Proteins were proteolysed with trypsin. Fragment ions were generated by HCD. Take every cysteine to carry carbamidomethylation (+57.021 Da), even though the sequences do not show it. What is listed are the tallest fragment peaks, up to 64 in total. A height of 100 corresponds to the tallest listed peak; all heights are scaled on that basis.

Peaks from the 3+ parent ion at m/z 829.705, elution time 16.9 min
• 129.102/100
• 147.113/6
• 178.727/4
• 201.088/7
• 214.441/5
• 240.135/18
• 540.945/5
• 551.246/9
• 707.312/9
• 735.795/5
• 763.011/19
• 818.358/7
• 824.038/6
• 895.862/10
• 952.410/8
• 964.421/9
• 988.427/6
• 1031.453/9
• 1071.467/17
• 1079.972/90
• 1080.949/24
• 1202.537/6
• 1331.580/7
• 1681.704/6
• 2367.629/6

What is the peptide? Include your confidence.
AEKPSALNSEEETHEQSTEQDK, probability 0.99

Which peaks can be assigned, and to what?
y1 (147.113), y6 (707.312), y8 (964.421), y9++ (551.246), y10 (1202.537), y11 (1331.580), y15++ (895.862), y16++ (952.410), y18++ (1031.453), y19++ (1079.972), b2 (201.088), y1-H2O (129.102), y7-NH3 (818.358), y19-NH3++ (1071.467), p-NH3+++ (824.038)

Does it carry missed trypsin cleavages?
None were missed.